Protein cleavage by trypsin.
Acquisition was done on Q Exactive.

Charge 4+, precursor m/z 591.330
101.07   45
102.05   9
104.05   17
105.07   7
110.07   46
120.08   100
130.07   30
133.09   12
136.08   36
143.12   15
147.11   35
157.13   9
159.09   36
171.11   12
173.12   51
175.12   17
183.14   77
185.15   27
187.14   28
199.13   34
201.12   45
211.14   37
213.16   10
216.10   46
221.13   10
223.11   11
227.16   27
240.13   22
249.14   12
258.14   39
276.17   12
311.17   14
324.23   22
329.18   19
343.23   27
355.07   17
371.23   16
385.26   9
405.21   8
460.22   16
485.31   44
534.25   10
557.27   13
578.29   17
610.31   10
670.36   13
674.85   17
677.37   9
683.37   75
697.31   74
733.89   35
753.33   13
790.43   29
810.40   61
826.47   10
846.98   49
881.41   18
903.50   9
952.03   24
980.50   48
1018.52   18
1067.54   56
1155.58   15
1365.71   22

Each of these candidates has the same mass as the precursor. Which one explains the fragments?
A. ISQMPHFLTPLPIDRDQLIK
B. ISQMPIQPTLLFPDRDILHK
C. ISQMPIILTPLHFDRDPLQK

Option C: ISQMPIILTPLHFDRDPLQK.

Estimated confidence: 99%
Ions assigned:
Q immonium 101.07
M immonium 104.05
H immonium 110.07
F immonium 120.08
y1 147.11
b2 201.12
int(PI) 211.14
int(SQ) 216.10
y2-NH3 258.14
b3-H2O 311.17
int(PII) 324.23
b3 329.18
y3-NH3 371.23
b4 460.22
y4 485.31
b5 557.27
y9(2+) 578.29
b6 670.36
y11-NH3(2+) 674.85
y11(2+) 683.37
y12(2+) 733.89
y13(2+) 790.43
y14(2+) 846.98
y15(2+) 903.50
y16(2+) 952.03
y8 1018.52
y9 1155.58
y11 1365.71
Another precursor seems to contribute: ISGLIYEETR [z=2] - y1 175.12, y2 276.17, y4 534.25, y5 697.31, y6 810.40, y8 980.50, y9 1067.54